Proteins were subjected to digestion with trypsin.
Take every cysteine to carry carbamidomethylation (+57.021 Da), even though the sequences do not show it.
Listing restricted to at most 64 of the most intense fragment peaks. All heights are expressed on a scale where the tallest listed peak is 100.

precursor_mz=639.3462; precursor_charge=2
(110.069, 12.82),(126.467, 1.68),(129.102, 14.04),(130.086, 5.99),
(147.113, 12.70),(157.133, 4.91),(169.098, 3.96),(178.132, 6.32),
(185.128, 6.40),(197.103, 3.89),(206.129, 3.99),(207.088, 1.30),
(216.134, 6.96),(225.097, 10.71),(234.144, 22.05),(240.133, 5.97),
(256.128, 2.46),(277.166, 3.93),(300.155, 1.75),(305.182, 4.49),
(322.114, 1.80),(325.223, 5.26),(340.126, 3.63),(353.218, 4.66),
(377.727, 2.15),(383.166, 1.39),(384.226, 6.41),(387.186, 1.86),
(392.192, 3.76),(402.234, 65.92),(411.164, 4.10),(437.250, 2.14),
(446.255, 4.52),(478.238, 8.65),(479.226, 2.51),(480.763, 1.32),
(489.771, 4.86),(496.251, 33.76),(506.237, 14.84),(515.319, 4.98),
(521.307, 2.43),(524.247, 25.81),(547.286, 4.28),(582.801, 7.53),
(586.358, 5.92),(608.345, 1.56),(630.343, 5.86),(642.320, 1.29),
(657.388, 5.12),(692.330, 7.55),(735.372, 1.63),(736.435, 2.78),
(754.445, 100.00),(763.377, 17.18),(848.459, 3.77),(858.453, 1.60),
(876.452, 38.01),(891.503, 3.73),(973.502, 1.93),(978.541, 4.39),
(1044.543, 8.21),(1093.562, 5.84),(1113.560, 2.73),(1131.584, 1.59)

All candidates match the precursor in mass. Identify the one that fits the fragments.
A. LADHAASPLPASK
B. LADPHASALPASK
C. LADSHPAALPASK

Result: C, LADSHPAALPASK.

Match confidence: high, 99%
Assignments: immonium H = 110.069; y1-H2O = 129.102; y1-NH3 = 130.086; y1 = 147.113; a2 = 157.133; internal-PA = 169.098; b2 = 185.128; internal-SH-CO = 197.103; internal-SH-H2O = 207.088; y2-H2O = 216.134; internal-SH = 225.097; y2 = 234.144; internal-PAA = 240.133; internal-PAS = 256.128; b3 = 300.155; y3 = 305.182; internal-DSH-H2O = 322.114; internal-DSH = 340.126; internal-PAAL = 353.218; y8++ = 377.727; y4-H2O = 384.226; b4 = 387.186; y4 = 402.234; internal-ADSH = 411.164; y9-H2O++ = 437.250; y9++ = 446.255; y10-H2O++ = 480.763; y10++ = 489.771; a5 = 496.251; b5-H2O = 506.237; y5 = 515.319; internal-PAALPA = 521.307; b5 = 524.247; y11++ = 547.286; y12++ = 582.801; y6 = 586.358; precursor-H2O++ = 630.343; y7 = 657.388; b7 = 692.330; a8 = 735.372; y8-H2O = 736.435; y8 = 754.445; b8 = 763.377; a9 = 848.459; b9-H2O = 858.453; b9 = 876.452; y9 = 891.503; b10 = 973.502; y10 = 978.541; b11 = 1044.543; y11 = 1093.562; b12-H2O = 1113.560; b12 = 1131.584